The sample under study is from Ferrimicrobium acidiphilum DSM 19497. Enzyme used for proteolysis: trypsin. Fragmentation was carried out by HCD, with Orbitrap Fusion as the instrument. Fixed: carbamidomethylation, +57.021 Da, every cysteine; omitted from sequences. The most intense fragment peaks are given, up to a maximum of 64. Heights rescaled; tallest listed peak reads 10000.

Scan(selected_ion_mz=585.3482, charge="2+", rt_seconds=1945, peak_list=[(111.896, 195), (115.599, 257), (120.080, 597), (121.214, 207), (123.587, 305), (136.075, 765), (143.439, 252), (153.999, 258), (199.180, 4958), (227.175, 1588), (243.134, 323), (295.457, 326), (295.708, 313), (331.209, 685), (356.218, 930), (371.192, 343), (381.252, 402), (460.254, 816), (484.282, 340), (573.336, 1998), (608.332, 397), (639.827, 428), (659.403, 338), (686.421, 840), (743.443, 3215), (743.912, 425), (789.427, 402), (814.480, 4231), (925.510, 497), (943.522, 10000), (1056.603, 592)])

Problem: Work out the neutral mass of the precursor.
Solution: 1168.682 Da, from (m/z − 1.00728) × 2.

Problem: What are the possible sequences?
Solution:
  LIEAGLIEGVR, probability 99%

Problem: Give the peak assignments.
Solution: y3 331.209, y4 460.254, y5 573.336, y6 686.421, y7 743.443, y8 814.480, y9 943.522, y10 1056.603, b2 227.175, b3 356.218, b5 484.282, y9-H2O 925.510, a2 199.180, internal IE 243.134, internal IEAG 371.192

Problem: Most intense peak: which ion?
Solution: m/z 943.522 is assigned as y9, that is, the last 9 residues (EAGLIEGVR), charge 1+.

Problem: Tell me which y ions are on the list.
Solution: y3, y4, y5, y6, y7, y8, y9 and y10.

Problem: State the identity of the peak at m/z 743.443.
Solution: Peak at m/z 743.443, assigned y7: the last 7 residues (GLIEGVR), charge 1+.

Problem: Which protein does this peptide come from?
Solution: Orc1-like AAA ATPase domain-containing protein (FEAC_20330, A0A0D8FSQ2), residues 339 to 349.